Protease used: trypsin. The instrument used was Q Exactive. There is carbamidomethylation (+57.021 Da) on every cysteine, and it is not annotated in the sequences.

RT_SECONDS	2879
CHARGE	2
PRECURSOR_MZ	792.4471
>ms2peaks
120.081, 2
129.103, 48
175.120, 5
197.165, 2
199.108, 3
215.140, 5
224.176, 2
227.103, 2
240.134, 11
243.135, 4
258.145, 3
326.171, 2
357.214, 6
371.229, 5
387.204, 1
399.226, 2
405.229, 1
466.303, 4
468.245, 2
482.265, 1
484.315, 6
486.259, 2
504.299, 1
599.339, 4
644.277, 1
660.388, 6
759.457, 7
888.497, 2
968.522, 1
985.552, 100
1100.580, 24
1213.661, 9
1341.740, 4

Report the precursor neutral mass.
The calculation (m/z − 1.00728) × 2 returns 1582.880 Da.

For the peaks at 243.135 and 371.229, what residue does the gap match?
The gap amounts to 128.094; the matching residue is lysine (K) at residue mass 128.095.

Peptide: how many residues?
A total of 14 residues.

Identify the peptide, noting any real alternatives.
- IEKIDPEVGVVMVR	99%

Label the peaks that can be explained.
y1 175.120 | y3 405.229 | y4 504.299 | y6 660.388 | y7 759.457 | y8 888.497 | y9 985.552 | y10 1100.580 | y11 1213.661 | b2 243.135 | b3 371.229 | b4 484.315 | b5 599.339 | y9-NH3 968.522 | b4-H2O 466.303 | b9-H2O²⁺ 482.265 | a2 215.140 | PE-CO internal 199.108 | PE internal 227.103 | EK-H2O internal 240.134 | EK internal 258.145 | IDP internal 326.171 | KID internal 357.214 | GVVM internal 387.204 | EKID internal 486.259

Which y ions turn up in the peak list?
y1, y3, y4, y6, y7, y8, y9, y10 and y11.

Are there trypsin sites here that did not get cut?
The number of missed sites is 1: after K3.

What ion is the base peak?
At m/z 985.552 the ion is y9, which denotes the last 9 residues (PEVGVVMVR), charge 1+.